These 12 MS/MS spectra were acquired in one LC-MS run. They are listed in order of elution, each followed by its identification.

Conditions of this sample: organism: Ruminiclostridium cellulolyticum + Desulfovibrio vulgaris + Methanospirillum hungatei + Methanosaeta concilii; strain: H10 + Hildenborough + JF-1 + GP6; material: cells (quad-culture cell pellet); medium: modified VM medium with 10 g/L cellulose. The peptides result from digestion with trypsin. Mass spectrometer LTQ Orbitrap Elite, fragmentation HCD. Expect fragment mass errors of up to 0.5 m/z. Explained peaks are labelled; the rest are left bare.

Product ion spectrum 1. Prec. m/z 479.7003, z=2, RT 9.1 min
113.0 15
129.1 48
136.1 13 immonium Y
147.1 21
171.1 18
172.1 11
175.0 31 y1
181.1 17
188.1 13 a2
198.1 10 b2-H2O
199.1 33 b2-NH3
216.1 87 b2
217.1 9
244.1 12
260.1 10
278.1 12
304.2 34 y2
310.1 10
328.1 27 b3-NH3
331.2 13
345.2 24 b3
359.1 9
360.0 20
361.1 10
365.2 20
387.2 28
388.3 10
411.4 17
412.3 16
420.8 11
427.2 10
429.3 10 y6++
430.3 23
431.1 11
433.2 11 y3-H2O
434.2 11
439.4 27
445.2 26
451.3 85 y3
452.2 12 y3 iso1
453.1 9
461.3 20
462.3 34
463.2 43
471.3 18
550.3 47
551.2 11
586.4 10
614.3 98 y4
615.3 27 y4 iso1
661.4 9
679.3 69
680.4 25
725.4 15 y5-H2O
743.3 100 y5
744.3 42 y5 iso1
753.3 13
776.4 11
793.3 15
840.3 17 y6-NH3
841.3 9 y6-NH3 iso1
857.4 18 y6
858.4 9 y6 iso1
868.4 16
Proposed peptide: TNEYM[+15.9949]ER [0.99]
Modified residues: oxidation on M5; Mass error: -0.2 ppm; Cleavages seen: 6 of 6; Observed mass: 957.386 Da

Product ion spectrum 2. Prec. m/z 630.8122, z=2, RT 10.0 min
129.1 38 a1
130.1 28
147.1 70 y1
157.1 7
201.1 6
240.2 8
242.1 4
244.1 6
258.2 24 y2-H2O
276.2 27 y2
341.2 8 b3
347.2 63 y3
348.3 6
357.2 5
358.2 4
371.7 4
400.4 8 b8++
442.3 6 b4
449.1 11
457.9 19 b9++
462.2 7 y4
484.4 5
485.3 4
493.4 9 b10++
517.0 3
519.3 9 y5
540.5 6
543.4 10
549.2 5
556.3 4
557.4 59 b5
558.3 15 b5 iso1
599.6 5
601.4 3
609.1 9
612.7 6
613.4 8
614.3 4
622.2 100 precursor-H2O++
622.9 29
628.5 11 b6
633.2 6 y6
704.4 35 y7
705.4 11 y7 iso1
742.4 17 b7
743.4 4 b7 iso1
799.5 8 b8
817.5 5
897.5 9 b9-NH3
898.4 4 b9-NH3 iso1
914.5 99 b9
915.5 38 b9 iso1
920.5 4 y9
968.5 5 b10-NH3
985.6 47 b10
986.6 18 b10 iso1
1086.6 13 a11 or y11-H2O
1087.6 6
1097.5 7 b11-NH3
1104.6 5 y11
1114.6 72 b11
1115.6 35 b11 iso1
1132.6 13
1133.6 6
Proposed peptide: RALTDANGDAEK [0.99]
Modified residues: none; Mass error: -0.6 ppm; Cleavages seen: 10 of 11; Observed mass: 1259.610 Da

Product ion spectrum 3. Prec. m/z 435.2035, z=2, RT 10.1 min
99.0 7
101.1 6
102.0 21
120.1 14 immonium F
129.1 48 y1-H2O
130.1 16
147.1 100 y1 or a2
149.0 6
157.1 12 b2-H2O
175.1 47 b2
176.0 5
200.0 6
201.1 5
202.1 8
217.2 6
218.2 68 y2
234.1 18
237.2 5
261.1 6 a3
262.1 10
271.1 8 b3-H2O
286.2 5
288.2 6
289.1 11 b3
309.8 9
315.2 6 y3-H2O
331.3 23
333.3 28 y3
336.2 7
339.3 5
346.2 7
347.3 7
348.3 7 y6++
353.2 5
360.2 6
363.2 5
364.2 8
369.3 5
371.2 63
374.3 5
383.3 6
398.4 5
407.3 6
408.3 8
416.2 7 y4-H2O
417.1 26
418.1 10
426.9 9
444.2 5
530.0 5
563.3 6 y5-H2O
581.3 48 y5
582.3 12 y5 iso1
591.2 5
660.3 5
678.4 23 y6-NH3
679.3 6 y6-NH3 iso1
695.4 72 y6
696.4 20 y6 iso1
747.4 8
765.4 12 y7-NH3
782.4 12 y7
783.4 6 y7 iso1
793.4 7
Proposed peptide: SSNFTDAK [0.99]
Modified residues: none; Mass error: -0.2 ppm; Cleavages seen: 5 of 7; Observed mass: 868.392 Da

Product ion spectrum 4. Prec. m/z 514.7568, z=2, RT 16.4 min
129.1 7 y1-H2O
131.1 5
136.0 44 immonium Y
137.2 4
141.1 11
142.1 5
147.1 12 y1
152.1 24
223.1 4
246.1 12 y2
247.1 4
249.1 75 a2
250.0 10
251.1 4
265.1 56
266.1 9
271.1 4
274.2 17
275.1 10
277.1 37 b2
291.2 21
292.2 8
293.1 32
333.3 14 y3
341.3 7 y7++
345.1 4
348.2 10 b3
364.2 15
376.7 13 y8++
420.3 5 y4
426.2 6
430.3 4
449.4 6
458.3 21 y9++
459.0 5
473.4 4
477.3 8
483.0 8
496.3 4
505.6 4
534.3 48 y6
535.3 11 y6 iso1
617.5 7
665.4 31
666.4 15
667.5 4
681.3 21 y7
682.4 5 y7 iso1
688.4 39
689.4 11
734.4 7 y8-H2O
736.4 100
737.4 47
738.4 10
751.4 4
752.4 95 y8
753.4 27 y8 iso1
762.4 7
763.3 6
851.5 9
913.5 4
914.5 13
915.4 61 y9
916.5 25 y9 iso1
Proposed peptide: IYAM[+15.9949]GGSSVK [0.99]
Modified residues: oxidation on M4; Mass error: -1.7 ppm; Cleavages seen: 8 of 9; Observed mass: 1027.499 Da

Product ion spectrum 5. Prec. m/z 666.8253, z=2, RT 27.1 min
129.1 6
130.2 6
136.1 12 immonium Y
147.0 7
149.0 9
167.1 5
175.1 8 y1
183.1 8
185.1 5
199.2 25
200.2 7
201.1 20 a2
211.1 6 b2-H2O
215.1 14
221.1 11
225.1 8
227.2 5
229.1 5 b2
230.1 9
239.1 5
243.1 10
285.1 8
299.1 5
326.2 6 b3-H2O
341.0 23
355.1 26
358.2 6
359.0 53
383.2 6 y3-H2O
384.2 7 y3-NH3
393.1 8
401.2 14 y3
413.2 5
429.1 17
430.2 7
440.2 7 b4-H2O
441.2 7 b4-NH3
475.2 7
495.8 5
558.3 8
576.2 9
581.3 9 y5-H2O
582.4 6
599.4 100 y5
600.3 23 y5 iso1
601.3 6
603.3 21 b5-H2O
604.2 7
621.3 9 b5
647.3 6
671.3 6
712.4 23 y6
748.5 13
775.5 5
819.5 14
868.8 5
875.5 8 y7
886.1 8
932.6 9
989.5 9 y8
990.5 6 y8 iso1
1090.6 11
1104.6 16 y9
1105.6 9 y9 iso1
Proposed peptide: EVDNYIPTPER [0.99]
Modified residues: none; Mass error: +0.2 ppm; Cleavages seen: 7 of 10; Observed mass: 1331.636 Da

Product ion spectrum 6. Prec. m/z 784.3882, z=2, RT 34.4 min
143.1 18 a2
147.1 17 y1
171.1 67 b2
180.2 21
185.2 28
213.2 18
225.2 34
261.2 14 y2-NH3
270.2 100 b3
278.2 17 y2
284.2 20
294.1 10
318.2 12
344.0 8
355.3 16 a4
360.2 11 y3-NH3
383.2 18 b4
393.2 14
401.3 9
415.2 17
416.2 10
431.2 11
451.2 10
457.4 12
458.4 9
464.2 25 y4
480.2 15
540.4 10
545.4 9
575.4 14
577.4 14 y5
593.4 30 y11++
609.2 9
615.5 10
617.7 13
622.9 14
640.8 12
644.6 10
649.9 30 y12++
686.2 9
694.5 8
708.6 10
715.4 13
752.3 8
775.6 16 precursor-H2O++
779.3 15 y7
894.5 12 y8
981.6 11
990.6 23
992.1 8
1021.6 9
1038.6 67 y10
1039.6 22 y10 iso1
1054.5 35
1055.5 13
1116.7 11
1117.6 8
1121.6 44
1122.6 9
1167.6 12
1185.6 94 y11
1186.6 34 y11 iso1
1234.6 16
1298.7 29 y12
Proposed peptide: VAVIM[+15.9949]GSDSDLSVMK [0.99]
Modified residues: oxidation on M5; Mass error: -0.9 ppm; Cleavages seen: 10 of 14; Observed mass: 1566.762 Da

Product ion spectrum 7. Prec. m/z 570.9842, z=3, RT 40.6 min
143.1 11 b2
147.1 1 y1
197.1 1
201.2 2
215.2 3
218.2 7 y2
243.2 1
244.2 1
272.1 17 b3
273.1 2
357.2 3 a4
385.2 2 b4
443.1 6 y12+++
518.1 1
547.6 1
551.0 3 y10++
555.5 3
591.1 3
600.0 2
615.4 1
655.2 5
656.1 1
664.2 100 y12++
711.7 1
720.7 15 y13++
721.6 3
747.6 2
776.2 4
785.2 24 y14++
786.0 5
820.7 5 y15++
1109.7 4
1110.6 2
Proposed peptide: AAEIPEAIRKGIEDAK [0.99]
Modified residues: none; Mass error: -0.2 ppm; Cleavages seen: 7 of 15; Observed mass: 1709.931 Da

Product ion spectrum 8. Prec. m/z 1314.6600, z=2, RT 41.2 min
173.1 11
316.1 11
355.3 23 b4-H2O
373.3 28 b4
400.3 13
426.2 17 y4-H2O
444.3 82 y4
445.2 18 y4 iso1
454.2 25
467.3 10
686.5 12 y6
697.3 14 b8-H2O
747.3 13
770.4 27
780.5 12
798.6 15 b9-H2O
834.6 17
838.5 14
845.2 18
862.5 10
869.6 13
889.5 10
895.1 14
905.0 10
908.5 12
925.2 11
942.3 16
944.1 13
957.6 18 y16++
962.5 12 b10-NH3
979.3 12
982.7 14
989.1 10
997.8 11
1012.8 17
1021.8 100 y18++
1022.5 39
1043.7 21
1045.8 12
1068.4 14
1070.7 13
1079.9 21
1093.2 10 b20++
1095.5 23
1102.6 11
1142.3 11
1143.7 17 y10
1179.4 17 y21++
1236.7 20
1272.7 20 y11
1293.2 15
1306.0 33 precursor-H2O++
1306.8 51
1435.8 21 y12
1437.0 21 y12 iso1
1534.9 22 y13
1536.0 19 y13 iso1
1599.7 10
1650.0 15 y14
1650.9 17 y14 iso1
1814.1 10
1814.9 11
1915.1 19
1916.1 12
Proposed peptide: GTITVDGATYDVYETTRVNQPSIK [0.90]
Modified residues: none; Mass error: -0.9 ppm; Cleavages seen: 11 of 23; Observed mass: 2627.305 Da

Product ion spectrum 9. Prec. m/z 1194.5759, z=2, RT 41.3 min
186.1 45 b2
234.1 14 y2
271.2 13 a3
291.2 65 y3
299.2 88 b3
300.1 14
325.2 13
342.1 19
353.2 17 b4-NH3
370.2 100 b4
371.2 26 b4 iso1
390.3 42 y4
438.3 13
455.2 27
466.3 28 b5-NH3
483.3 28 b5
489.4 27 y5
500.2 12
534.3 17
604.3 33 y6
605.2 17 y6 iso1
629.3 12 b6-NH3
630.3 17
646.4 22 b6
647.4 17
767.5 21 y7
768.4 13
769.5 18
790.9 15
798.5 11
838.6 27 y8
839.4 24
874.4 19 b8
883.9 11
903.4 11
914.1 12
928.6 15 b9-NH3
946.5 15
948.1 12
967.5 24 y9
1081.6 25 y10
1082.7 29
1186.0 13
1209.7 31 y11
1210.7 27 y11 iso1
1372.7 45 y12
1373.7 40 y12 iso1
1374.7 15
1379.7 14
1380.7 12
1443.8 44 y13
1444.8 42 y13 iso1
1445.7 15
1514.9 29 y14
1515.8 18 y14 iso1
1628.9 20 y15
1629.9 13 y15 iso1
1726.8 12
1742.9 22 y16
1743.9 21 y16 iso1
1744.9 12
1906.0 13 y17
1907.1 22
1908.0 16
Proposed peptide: ANIAIYNNAAYQNEAYDVVGSK [0.99]
Modified residues: none; Mass error: -0.9 ppm; Cleavages seen: 19 of 21; Observed mass: 2387.137 Da

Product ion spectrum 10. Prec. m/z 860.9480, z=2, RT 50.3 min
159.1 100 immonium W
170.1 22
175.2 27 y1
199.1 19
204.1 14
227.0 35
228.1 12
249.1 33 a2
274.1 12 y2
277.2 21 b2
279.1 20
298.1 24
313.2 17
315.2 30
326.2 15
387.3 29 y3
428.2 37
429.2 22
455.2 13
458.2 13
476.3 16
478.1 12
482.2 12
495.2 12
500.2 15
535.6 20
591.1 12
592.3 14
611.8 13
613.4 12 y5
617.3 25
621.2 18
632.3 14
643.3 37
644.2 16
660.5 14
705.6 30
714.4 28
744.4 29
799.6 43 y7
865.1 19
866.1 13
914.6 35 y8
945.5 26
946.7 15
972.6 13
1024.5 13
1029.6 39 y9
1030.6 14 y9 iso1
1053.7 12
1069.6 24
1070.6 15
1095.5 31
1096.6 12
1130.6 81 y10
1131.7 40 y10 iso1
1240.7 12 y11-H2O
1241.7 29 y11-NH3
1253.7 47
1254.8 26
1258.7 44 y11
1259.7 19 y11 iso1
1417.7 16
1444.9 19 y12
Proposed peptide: YLWQTDDGEIIIVR [0.99]
Modified residues: none; Mass error: -1.0 ppm; Cleavages seen: 10 of 13; Observed mass: 1719.881 Da

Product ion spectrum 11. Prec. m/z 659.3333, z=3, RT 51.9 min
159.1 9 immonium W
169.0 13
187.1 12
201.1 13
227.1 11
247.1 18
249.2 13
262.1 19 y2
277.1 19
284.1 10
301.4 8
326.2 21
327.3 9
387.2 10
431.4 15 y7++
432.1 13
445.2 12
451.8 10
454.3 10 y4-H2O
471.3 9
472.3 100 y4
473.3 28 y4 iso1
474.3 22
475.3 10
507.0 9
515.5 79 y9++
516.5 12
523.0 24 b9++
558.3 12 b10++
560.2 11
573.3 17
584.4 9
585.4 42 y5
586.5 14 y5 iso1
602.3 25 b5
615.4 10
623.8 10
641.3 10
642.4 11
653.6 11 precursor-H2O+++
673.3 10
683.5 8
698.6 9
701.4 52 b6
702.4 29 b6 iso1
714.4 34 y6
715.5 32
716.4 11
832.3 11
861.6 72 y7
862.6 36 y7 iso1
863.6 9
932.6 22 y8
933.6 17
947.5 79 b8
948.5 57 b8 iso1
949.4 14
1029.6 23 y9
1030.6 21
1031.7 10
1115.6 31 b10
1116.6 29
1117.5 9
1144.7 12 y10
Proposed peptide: KGETWVMDPAFELPLDK [0.99]
Modified residues: none; Mass error: +1.0 ppm; Cleavages seen: 10 of 16; Observed mass: 1974.978 Da

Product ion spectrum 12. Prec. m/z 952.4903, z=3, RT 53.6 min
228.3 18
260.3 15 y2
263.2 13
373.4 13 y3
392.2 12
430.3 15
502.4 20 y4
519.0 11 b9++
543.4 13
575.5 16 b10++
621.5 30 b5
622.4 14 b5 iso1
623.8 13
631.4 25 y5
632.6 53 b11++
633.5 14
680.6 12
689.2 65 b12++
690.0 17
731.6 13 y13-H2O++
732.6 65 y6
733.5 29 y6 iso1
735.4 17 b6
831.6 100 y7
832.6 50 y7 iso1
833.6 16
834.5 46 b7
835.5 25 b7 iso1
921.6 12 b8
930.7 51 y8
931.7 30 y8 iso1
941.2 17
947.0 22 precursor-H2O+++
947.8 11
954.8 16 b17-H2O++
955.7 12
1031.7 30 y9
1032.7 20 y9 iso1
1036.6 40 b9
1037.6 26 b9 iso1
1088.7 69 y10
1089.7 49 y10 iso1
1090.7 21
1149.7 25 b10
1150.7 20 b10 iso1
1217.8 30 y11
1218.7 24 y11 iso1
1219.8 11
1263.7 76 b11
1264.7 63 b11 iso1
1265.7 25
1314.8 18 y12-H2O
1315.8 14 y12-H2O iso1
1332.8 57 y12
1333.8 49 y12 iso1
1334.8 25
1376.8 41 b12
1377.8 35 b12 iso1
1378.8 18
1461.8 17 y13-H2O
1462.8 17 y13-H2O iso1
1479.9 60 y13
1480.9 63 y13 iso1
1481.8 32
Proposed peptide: KYTEVNVSDLNIFDEGTVVTEELLK [0.99]
Modified residues: none; Mass error: +0.1 ppm; Cleavages seen: 19 of 24; Observed mass: 2854.449 Da